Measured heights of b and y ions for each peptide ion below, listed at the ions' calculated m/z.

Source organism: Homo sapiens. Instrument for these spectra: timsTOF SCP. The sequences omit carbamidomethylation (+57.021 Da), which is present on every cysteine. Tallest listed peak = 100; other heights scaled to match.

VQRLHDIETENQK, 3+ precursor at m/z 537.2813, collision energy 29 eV
375.206	84.9 "b6++"
389.214	54.1 "y3+"
431.748	65.8 "b7++"
496.270	100.0 "b8++"
546.793	49.3 "b9++"
557.262	39.0 "y9++"
619.305	24.7 "y5+"
668.336	24.0 "b11++"
748.347	16.4 "y6+"
976.458	40.4 "y8+"

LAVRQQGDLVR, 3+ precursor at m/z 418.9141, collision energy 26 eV
274.187	84.4 "y2+"
387.271	72.7 "y3+"
486.273	45.5 "y8++"
502.298	13.0 "y4+"
535.807	100.0 "y9++"
559.320	35.7 "y5+"
571.325	93.5 "y10++"
868.464	74.0 "b8+"

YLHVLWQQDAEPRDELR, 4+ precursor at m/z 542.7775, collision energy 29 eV
288.203	53.3 "y2+"
393.217	62.2 "y6++"
406.726	59.3 "b6++"
414.214	67.9 "b3+"
417.246	24.8 "y3+"
457.738	77.6 "y7++"
470.756	55.7 "b7++"
493.257	34.2 "y8++"
513.282	22.8 "b4+"
532.273	23.6 "y4+"
550.770	78.5 "y9++"
614.799	100.0 "y10++"
626.366	26.0 "b5+"
678.829	48.4 "y11++"
785.426	18.7 "y6+"
812.445	43.1 "b6+"
940.504	21.9 "b7+"

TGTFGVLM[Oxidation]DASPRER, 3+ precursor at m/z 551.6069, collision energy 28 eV
260.124	62.3 "b3+"
415.709	88.0 "y7++"
623.814	92.2 "y11++"
697.348	100.0 "y12++"
776.383	69.5 "y14++"

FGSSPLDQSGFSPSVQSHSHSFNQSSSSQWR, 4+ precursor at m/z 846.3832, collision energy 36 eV
292.129	68.7 "b3+"
361.198	36.2 "y2+"
379.161	57.7 "b4+"
476.214	57.0 "b5+"
483.225	44.2 "y8++"
489.257	35.0 "y3+"
540.247	50.3 "y9++"
576.289	69.9 "y4+"
589.298	30.1 "b6+"
663.321	64.4 "y5+"
704.325	100.0 "b7+"
750.353	40.5 "y6+"
832.384	39.9 "b8+"
837.385	42.3 "y7+"
837.872	88.3 "y14++"
919.416	27.0 "b9+"
945.417	84.0 "y16++"
965.444	42.3 "y8+"
976.437	64.4 "b10+"
1038.468	73.0 "y18++"
1078.985	37.4 "b21++"
1086.994	57.7 "y19++"
1123.505	38.0 "b11+"
1130.510	53.4 "y20++"
1204.044	28.2 "y21++"
1210.537	25.8 "b12+"

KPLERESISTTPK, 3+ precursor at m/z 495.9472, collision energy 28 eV
244.166	18.3 "y2+"
339.239	11.8 "b3+"
345.213	15.2 "y3+"
420.732	20.0 "b7++"
446.261	11.0 "y4+"
468.282	10.8 "b4+"
477.274	13.6 "b8++"
509.780	14.0 "y9++"
520.790	9.5 "b9++"
533.293	9.9 "y5+"
571.314	17.5 "b10++"
574.301	7.7 "y10++"
621.838	15.1 "b11++"
630.843	24.9 "y11++"
646.377	5.4 "y6+"
670.364	16.6 "b12++"
679.370	100.0 "y12++"
840.457	5.1 "b7+"
862.452	6.4 "y8+"
953.541	8.3 "b8+"
1018.553	7.4 "y9+"
1040.573	6.1 "b9+"
1141.621	2.9 "b10+"

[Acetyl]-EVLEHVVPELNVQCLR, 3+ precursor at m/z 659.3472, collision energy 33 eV
375.195	94.9 "b6++"
395.205	7.7 "y6++"
513.255	97.4 "b4+"
732.393	100.0 "y12++"
796.914	85.4 "y13++"
1074.547	78.6 "b9+"
1301.674	41.0 "b11+"

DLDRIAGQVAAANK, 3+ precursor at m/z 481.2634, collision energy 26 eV
237.637	66.9 "y5++"
332.193	76.7 "y3+"
403.230	65.6 "y4+"
474.267	87.1 "y5+"
500.246	54.0 "b4+"
573.336	92.6 "y6+"
607.336	100.0 "y12++"
613.330	55.8 "b5+"
684.367	66.3 "b6+"
741.389	74.2 "b7+"
758.416	35.6 "y8+"
869.448	51.5 "b8+"
968.516	38.6 "b9+"

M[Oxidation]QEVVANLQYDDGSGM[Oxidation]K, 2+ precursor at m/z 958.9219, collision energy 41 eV
276.101	42.7 "b2+"
294.148	44.1 "y2+"
405.144	95.3 "b3+"
438.202	40.8 "y4+"
495.223	39.0 "y5+"
504.212	100.0 "b4+"
603.281	49.8 "b5+"
610.250	23.0 "y6+"
674.318	45.1 "b6+"
725.277	42.7 "y7+"
788.361	18.3 "b7+"
888.340	27.2 "y8+"
901.445	47.9 "b8+"
1016.399	16.0 "y9+"
1029.503	25.3 "b9+"
1129.483	10.8 "y10+"
1413.631	38.0 "y13+"

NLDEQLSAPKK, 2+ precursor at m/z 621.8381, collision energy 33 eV
343.161	33.9 "b3+"
372.261	75.3 "y3+"
443.298	67.2 "y4+"
472.204	100.0 "b4+"
530.330	95.4 "y5+"
600.262	95.4 "b5+"
643.414	29.9 "y6+"
713.346	43.7 "b6+"
771.472	59.2 "y7+"
800.378	35.6 "b7+"
871.416	28.1 "b8+"
900.515	49.4 "y8+"
1015.542	6.9 "y9+"
1096.563	46.6 "b10+"

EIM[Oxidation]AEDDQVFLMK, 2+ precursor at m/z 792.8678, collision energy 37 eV
243.134	70.3 "b2+"
278.153	52.7 "y2+"
390.169	54.0 "b3+"
391.237	100.0 "y3+"
461.206	61.8 "b4+"
538.306	47.9 "y4+"
590.249	47.9 "b5+"
637.374	6.7 "y5+"
880.460	58.2 "y7+"
948.362	39.4 "b8+"
995.487	38.8 "y8+"
1047.430	27.3 "b9+"
1124.529	35.2 "y9+"
1195.566	12.7 "y10+"

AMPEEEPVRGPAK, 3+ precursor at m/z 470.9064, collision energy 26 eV
362.727	55.7 "y7++"
427.248	61.8 "y8++"
491.769	59.7 "y9++"
528.325	54.3 "y5+"
556.291	100.0 "y10++"
558.223	14.8 "b5+"
604.817	84.6 "y11++"
724.446	28.9 "y7+"
853.489	14.8 "y8+"
982.532	47.7 "y9+"
1111.574	34.2 "y10+"